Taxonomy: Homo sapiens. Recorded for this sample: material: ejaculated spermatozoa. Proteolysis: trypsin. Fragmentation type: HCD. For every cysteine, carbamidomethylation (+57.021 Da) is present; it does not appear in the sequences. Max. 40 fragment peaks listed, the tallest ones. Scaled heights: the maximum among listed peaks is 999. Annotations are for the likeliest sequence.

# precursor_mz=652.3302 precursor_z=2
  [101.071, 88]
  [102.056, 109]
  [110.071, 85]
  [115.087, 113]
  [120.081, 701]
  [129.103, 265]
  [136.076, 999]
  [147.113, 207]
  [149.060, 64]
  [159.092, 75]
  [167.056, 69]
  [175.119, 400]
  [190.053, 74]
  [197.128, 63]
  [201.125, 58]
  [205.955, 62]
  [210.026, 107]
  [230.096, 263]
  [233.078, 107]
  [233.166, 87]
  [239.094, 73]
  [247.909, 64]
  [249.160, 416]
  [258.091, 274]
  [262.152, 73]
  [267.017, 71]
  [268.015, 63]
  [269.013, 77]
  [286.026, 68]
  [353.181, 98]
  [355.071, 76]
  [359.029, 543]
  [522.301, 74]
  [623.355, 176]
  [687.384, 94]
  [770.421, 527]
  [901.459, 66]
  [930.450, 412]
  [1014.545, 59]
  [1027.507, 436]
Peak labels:
175.119 → y1
262.152 → y2
522.301 → y4
623.355 → y5
770.421 → y6
930.450 → y7
1027.507 → y8
249.160 → a2
201.125 → int(LS)
230.096 → int(PC-CO)
258.091 → int(PC)
120.081 → imm. F
136.076 → imm. Y
Ranked matches:
- YLPCFTFLSR (99%)
Modifications: only the fixed ones; Elemental formula: C62H90N14O15S; Mass error: +2.1 ppm; Explained intensity: 62%; Protein: Dolichyl pyrophosphate Man9GlcNAc2 alpha-1,3-glucosyltransferase (ALG6, Q9Y672); Location: 428-437; Organism: Homo sapiens; Observed mass: 1302.646 Da